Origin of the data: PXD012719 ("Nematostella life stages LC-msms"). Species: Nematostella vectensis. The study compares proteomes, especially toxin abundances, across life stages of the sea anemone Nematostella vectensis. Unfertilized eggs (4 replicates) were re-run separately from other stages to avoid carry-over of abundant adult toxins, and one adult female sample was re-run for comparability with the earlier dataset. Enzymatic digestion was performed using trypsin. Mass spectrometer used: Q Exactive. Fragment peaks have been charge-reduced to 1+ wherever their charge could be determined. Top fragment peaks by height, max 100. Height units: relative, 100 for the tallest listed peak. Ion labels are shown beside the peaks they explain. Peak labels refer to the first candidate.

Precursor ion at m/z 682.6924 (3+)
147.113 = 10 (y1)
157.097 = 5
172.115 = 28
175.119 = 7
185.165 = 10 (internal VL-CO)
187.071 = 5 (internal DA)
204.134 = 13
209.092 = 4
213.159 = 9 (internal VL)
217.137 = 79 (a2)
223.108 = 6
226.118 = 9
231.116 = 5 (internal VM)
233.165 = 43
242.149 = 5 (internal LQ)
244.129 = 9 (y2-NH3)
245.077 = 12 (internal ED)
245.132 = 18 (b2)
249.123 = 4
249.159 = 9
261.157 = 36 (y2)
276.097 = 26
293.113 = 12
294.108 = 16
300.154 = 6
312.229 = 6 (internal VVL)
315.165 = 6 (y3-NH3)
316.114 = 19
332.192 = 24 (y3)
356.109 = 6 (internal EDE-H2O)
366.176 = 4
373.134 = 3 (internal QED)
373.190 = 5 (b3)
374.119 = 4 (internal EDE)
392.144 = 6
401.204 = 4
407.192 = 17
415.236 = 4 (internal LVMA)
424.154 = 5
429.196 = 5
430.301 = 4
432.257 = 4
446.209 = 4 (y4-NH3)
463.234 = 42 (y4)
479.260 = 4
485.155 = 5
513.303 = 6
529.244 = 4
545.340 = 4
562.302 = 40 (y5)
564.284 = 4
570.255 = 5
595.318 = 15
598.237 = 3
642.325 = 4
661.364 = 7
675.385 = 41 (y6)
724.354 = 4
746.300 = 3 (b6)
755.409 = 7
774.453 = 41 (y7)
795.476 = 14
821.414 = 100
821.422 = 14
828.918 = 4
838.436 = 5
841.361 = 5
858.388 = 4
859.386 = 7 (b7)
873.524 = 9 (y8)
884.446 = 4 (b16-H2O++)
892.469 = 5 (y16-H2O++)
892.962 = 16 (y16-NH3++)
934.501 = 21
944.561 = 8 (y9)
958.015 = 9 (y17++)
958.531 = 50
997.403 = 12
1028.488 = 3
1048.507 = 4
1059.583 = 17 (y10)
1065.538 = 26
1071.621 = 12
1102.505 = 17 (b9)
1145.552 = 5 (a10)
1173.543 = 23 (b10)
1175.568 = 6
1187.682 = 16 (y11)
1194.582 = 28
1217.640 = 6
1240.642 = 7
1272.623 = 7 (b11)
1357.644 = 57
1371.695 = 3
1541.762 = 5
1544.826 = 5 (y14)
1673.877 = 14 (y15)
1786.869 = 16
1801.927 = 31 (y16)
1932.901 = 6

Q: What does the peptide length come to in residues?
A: 18 residues long.

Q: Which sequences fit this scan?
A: MLQEDELKDAVVLVMANK (confidence 0.99)

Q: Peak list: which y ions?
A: y1, y2, y3, y4, y5, y6, y7, y8, y9, y10, y11, y14, y15, y16 and y17.